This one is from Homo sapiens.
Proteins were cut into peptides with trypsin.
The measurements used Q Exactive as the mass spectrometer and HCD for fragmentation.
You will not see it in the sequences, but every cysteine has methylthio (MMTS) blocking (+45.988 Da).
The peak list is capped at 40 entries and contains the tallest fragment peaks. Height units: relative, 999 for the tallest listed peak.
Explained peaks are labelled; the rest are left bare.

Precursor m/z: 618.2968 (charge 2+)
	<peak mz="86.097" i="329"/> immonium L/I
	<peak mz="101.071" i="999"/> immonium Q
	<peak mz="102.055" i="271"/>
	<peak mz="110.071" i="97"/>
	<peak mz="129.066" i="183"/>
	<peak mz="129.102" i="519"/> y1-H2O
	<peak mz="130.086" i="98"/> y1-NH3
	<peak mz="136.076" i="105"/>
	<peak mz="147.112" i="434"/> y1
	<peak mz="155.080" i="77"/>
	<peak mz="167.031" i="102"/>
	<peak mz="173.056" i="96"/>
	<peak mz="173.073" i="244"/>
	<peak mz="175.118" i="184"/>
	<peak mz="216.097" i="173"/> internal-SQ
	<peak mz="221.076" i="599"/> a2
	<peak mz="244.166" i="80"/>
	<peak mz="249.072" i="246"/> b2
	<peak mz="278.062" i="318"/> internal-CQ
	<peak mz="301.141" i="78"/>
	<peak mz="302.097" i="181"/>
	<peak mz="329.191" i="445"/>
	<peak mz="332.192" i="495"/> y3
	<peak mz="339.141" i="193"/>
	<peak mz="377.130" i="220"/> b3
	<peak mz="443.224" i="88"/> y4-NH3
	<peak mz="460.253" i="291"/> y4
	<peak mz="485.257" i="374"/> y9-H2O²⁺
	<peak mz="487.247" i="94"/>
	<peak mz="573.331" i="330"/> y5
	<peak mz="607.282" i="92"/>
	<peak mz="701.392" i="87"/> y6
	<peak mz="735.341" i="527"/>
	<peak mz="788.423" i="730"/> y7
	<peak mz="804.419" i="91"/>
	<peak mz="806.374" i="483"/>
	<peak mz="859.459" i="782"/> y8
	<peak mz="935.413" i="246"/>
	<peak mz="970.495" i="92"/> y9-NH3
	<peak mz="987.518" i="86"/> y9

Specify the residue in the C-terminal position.
Lysine (K)

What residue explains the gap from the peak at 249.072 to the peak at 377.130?
Taking the difference yields 128.058, in agreement with glutamine (Q), residue mass 128.059.

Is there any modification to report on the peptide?
No.

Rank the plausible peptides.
{"VCQASQLQGQK": "99%"}
Another precursor seems to contribute: DGEEAGAYDGPR (2+, m/z 618.76): b2 173.056, y1 175.118, b3 302.097, y3 329.191, y5 607.282, y7 735.341, y8 806.374, y9 935.413